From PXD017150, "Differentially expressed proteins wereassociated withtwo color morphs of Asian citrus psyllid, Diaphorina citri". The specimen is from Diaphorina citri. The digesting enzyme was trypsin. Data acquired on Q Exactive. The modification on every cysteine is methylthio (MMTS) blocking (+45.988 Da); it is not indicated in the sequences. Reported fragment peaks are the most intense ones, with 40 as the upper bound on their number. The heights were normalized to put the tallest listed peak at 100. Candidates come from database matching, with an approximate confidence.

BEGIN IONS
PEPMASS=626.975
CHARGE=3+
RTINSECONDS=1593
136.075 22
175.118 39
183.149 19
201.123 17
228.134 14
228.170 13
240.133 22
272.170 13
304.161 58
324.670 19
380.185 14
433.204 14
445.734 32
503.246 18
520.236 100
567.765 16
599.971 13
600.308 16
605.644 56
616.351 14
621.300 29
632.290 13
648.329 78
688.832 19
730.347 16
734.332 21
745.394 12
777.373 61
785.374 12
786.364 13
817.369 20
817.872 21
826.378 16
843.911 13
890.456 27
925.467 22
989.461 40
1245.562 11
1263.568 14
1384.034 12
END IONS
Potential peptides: {"KVQM(ox)IEEDLEKSEER": 0.99}
Modifications: oxidation on M4 | Share of listed intensity explained: 79% | Cleavages seen: 12 of 14 | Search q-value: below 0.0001 | Organism: Diaphorina citri | Precursor neutral mass: 1877.903 Da
Fragment assignments: 175.118 [y1], 304.161 [y2], 433.204 [y3], 520.236 [y4], 648.329 [y5], 324.670 [y5 2+], 777.373 [y6], 890.456 [y7], 445.734 [y7 2+], 503.246 [y8 2+], 567.765 [y9 2+], 1263.568 [y10], 632.290 [y10 2+], 688.832 [y11 2+], 826.378 [y13 2+], 228.170 [b2], 616.351 [b5], 745.394 [b6], 989.461 [b8], 380.185 [y6-H2O 2+], 1245.562 [y10-H2O], 817.369 [y13-H2O 2+], 817.872 [y13-NH3 2+], 925.467 [b8-CH4SO], 605.644 [precursor-CH4SO 3+], 621.300 [precursor-NH3 3+], 228.134 [int. VQ]